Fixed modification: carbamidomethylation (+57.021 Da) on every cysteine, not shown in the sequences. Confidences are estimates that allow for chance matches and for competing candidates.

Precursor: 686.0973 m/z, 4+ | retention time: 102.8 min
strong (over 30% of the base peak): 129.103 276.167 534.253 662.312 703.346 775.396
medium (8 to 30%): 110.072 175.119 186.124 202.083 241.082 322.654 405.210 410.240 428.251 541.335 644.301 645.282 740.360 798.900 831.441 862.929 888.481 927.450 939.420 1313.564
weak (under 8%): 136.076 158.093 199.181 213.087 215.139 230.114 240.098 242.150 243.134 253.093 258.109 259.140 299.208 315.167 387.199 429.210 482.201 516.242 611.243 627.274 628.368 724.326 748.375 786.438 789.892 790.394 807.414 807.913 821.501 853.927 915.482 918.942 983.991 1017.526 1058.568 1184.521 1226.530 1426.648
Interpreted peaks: 175.119 (y1) | 276.167 (y2) | 405.210 (y3) | 534.253 (y4) | 662.312 (y5) | 775.396 (y6) | 888.481 (y7) | 1017.526 (y8) | 299.208 (b3) | 428.251 (b4) | 541.335 (b5) | 628.368 (b6) | 786.438 (b8) | 915.482 (b9) | 748.375 (b14^2) | 798.900 (b15^2) | 862.929 (b16^2) | 927.450 (b17^2) | 983.991 (b18^2) | 158.093 (y1-NH3) | 259.140 (y2-NH3) | 387.199 (y3-H2O) | 516.242 (y4-H2O) | 644.301 (y5-H2O) | 645.282 (y5-NH3) | 322.654 (y5-H2O^2) | 410.240 (b4-H2O) | 789.892 (b15-H2O^2) | 853.927 (b16-H2O^2) | 918.942 (b17-NH3^2) | 186.124 (int GK) | 215.139 (int EL-CO) | 230.114 (int TQ) | 240.098 (int QE-H2O) | 242.150 (int QL) | 243.134 (int EL) | 253.093 (int HD) | 258.109 (int QE) | 315.167 (int GKE) | 482.201 (int HDTQ) | 110.072 (imm H) | 790.394 (b15-H2O^2 iso1)
Best match: LGKELSSAESQLHDTQELLQEETR
Confidence in the match: 99%
Close rivals: none
Modified residues: none
Calculated monoisotopic mass: 2740.3515 Da
Precursor error: +3.1 ppm
Cleavages seen: 16 of 23
From protein: Myosin-14 (Myh14, Q6URW6)
Residues: 1327-1350
Measured neutral mass: 2740.360 Da
Order not fixed by the main ion series: L1-K3, S7-A8, S10-D14

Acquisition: Sample organism: Mus musculus. Proteomic comparison of isolated lung alveolar type 2 cells from postnatal day 21 mice. Mice carry the surfactant protein C I73T knock-in mutation, with or without AT2-specific Emc3 deletion, and are compared with controls. The aim is to see how Emc3 loss changes the proteome altered by the mutation. Sample details: strain: C57BL/6J; material: isolated lung alveolar type 2 cells; genotype: Sftpc I73T knock-in with Emc3 deletion in AT2 cells (I73T/CreERT;Emc3 flox/flox). Digestion protease: trypsin. These are HCD spectra acquired on Q Exactive HF.